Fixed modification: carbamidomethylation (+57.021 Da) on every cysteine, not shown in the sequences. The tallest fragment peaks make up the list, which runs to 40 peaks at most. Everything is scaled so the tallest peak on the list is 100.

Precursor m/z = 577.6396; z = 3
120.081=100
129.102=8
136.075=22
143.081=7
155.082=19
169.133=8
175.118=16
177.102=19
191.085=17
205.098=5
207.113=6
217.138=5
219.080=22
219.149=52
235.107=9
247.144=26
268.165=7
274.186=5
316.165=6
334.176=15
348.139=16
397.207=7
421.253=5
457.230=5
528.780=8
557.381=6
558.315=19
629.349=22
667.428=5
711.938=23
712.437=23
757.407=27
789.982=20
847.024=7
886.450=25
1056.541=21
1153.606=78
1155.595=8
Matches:
#1 VFSMIPGLEQAHFVR, probability 0.99
PTMs: none
Error: -0.2 ppm
Share of listed intensity explained: 70%
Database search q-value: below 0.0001
Observed mass: 1729.897 Da
Residues whose order the peaks leave open: V1-F2, M4-I5, G7-L8
Peak identities:
120.081=100 imm(F)
129.102=8 unassigned
136.075=22 unassigned
143.081=7 unassigned
155.082=19 internal PG
169.133=8 unassigned
175.118=16 y1
177.102=19 unassigned
191.085=17 internal SM-CO
205.098=5 unassigned
207.113=6 internal FS-CO
217.138=5 unassigned
219.080=22 internal SM
219.149=52 a2
235.107=9 internal FS
247.144=26 b2
268.165=7 internal IPG
274.186=5 y2
316.165=6 b3-H2O
334.176=15 b3
348.139=16 unassigned
397.207=7 internal PGLE
421.253=5 y3
457.230=5 unassigned
528.780=8 y9²⁺
557.381=6 unassigned
558.315=19 y4
629.349=22 y5
667.428=5 unassigned
711.938=23 unassigned
712.437=23 unassigned
757.407=27 y6
789.982=20 unassigned
847.024=7 unassigned
886.450=25 y7
1056.541=21 unassigned
1153.606=78 y10
1155.595=8 unassigned

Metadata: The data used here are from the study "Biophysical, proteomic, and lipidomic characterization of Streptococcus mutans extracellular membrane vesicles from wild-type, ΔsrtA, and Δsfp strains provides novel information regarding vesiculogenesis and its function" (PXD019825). The sample under study is from Streptococcus mutans serotype C. Conditions of this sample: material: cytoplasmic membrane; medium: Terleckyj defined medium; genotype: sfp deletion. Protease used: trypsin. Data acquired on Q Exactive HF.